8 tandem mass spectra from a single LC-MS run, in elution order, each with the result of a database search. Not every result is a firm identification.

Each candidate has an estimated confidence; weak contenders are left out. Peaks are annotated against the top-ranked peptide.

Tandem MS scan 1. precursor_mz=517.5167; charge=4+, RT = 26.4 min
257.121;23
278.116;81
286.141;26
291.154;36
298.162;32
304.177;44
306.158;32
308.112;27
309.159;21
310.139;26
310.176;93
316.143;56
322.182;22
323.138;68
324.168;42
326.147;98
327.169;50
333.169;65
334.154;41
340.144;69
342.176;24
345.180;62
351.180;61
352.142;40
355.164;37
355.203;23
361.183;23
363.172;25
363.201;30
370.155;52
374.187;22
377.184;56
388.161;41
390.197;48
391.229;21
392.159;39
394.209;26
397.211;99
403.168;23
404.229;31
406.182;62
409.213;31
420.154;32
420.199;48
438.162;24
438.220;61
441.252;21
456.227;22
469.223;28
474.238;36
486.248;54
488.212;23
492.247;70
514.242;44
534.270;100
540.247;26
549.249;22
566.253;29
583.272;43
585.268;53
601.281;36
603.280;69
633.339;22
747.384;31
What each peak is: 534.270 y4; 397.211 y3; 310.176 y2; 747.384 y6; 633.339 y5
Assignment: VQFSKEPNNLYNVHSYK, fairly confident, 90%
Elemental formula: C94H139N25O28; Monoisotopic mass: 2066.0221 Da; Mass error: +7.5 ppm; Bonds covered: 5 of 16; Order not fixed by the main ion series: V1-Y11, Y16-K17

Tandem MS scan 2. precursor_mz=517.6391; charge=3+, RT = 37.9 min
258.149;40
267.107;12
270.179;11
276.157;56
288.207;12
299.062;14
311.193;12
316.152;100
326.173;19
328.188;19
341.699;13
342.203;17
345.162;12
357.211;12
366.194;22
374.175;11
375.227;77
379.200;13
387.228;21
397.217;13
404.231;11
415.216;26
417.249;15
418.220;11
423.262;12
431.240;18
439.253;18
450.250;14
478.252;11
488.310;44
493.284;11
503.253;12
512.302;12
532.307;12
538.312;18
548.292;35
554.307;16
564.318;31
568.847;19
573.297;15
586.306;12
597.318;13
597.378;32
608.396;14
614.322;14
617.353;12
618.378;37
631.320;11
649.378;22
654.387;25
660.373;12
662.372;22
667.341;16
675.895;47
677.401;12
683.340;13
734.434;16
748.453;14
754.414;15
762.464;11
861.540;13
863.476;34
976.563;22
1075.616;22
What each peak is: 316.152 b3; 375.227 y3; 276.157 y2; 675.895 y11 2+; 488.310 y4; 258.149 y2-H2O; 618.378 y10 2+; 415.216 b4; 387.228 a4; 328.188 int LDV; 568.847 y9 2+; 342.203 int EIV; 754.414 y6; 397.217 b4-H2O; 357.211 y3-H2O; 617.353 y5; 532.307 b9 2+; 512.302 y8 2+
Assignment: SLDVILRHEIVEK, confident, 99%
Elemental formula: C69H119N19O21; Monoisotopic mass: 1549.8828 Da; Mass error: +8.2 ppm; Bonds covered: 9 of 12; Order not fixed by the main ion series: S1-L2, L6-R7, E12-K13

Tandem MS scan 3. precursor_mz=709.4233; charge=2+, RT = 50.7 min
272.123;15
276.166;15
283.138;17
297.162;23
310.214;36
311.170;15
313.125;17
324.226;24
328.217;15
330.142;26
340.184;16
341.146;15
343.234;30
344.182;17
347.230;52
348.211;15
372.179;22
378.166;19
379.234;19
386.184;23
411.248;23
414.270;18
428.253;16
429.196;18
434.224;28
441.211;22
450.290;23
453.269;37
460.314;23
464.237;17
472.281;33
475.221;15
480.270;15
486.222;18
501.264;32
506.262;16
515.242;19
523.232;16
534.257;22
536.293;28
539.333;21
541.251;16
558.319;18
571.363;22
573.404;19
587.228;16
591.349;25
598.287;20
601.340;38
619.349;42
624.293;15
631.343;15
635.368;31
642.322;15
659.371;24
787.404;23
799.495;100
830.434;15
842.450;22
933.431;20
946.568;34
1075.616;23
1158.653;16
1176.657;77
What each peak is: 799.495 y7; 1176.657 y10; 347.230 y3; 619.349 b5; 601.340 b5-H2O; 946.568 y8; 472.281 b4; 343.234 b3; 460.314 y4; 1075.616 y9; 573.404 y5; 378.166 int TEF; 1158.653 b10; 506.262 int KTEF; 475.221 int TEFP
Assignment: LKTEFPELLSIK, confident, 99%
Elemental formula: C67H112N14O19; Monoisotopic mass: 1416.8228 Da; Mass error: +6.5 ppm; Bonds covered: 8 of 11; Order not fixed by the main ion series: L1-K2, P6-E7, I11-K12

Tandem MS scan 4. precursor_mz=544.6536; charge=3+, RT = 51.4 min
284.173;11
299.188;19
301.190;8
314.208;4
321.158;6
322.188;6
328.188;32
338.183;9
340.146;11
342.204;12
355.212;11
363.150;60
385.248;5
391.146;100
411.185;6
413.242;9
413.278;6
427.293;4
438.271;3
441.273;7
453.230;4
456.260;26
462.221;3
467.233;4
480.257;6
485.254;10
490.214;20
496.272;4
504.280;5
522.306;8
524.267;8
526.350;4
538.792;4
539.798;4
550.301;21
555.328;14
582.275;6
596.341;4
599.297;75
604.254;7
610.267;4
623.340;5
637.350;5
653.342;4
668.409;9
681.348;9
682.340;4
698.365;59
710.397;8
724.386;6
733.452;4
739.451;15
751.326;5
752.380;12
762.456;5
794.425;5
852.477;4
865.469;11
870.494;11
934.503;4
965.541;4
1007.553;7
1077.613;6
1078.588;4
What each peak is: 328.188 b3; 456.260 y4; 739.451 y7; 555.328 y5; 342.204 int LDL; 870.494 y8; 284.173 y2; 340.146 int AHM; 355.212 y3; 338.183 y3-NH3; 413.242 int DLIA; 668.409 y6; 710.397 y13 2+; 301.190 int TAK; 441.273 b4; 1007.553 y9; 322.188 int IAH; 413.278 a4; 411.185 int AHMA; 1077.613 b10; 762.456 b7; 504.280 y9 2+; 385.248 int ALVT; 453.230 int IAHM; 852.477 y8-H2O; 539.798 y10 2+; 314.208 int LVT; 1078.588 y10; 596.341 y11 2+
Assignment: VLDLIAHMALVTAKH, confident, 99%
Elemental formula: C74H126N20O19S; Monoisotopic mass: 1630.9229 Da; Mass error: +9.8 ppm; Bonds covered: 12 of 14; Order not fixed by the main ion series: V1-L2, K14-H15

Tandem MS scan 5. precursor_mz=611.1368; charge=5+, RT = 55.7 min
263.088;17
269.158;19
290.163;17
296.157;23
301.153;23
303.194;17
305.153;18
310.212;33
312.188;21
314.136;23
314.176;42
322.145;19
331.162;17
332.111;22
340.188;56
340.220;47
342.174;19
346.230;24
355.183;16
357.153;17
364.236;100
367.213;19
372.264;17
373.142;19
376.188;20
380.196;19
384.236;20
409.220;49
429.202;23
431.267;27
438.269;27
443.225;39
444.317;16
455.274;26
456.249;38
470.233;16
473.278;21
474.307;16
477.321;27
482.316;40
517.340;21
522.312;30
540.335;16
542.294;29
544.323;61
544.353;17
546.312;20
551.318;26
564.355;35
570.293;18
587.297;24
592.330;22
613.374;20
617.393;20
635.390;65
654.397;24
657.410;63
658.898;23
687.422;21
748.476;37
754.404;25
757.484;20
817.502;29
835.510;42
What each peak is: 364.236 b3; 635.390 b6; 340.188 int PEI; 409.220 int HISA; 835.510 b8; 748.476 b7; 564.355 b5; 817.502 b8-H2O; 477.321 b4; 346.230 b3-H2O; 654.397 y6; 314.136 int SPE; 429.202 int EDAI; 332.111 int SED; 517.340 y5; 380.196 int IEH
Assignment: IIHISALSPEISEDAIIEHLSEHGTIVK, fairly confident, 90%
Elemental formula: C136H223N35O44; Monoisotopic mass: 3050.6288 Da; Mass error: +6.2 ppm; Bonds covered: 8 of 27; Order not fixed by the main ion series: I1-H3, P9-E22, G24-K28

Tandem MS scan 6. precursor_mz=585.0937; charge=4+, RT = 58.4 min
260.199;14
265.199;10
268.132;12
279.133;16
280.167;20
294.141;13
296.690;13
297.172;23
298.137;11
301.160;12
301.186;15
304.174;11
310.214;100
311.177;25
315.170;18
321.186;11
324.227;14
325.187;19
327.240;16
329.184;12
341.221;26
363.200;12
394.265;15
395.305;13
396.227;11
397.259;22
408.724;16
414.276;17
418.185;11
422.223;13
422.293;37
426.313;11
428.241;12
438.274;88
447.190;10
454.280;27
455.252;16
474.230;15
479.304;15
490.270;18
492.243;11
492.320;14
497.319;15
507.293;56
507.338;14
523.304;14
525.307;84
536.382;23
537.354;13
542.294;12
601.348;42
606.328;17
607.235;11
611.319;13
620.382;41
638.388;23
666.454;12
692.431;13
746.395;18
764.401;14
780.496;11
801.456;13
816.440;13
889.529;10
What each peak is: 601.348 y5; 454.280 y4; 536.382 b5; 397.259 y3; 606.328 y10 2+; 324.227 b3; 260.199 y2
Assignment: LLPLVQSIYVPRDELFGHLK, fairly confident, 90%
Elemental formula: C111H177N27O28; Monoisotopic mass: 2336.3256 Da; Mass error: +8.6 ppm; Bonds covered: 7 of 19; Order not fixed by the main ion series: L1-P3, L4-V5, Q6-V10, P11-L15, L19-K20

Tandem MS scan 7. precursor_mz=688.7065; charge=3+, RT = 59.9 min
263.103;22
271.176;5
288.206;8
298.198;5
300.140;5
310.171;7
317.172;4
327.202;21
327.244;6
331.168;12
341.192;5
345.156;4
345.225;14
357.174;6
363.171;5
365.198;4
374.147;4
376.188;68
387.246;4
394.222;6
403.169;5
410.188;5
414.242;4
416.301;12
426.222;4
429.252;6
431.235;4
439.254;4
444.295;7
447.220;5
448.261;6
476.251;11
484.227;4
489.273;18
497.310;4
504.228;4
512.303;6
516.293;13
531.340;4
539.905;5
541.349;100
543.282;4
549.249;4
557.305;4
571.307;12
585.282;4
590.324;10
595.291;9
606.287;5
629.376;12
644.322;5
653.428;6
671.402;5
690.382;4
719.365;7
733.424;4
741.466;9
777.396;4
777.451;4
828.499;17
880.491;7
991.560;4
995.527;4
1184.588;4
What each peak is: 541.349 y5; 376.188 b3; 263.103 b2; 489.273 b4; 828.499 y8; 345.225 y3; 590.324 b5; 741.466 y7; 288.206 y2; 444.295 y4; 271.176 y5 2+; 991.560 y9
Assignment: DFLLTFAHQYSSLPVGIR, confident, 99%
Elemental formula: C97H146N24O26; Monoisotopic mass: 2063.0840 Da; Mass error: +6.6 ppm; Bonds covered: 11 of 17; Order not fixed by the main ion series: D1-F2, F6-Q9, S12-L13, I17-R18

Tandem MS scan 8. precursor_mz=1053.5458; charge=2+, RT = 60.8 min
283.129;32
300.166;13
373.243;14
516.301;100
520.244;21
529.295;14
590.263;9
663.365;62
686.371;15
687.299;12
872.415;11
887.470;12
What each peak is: 516.301 y4; 663.365 y5; 520.244 b5; 887.470 y7
Assignment: YLAGDSLSLADLSHFPLMR, tentative, 60%

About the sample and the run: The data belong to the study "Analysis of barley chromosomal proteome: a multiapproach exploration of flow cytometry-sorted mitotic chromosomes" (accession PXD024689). The sample was prepared from Hordeum vulgare. Formaldehyde-fixed flow-sorted chromosomes were decrosslinked by heat, DNA digested by nuclease, proteins digested with trypsin in-gel or in-solution, peptides fractionated by SCX or reversed-phase microgradient, then nanoLC-MS/MS on a maXis UHR-Q-TOF, top-5 data-dependent CID. The sample: strain: Morex. Proteins were proteolysed with trypsin. Spectra from maXis.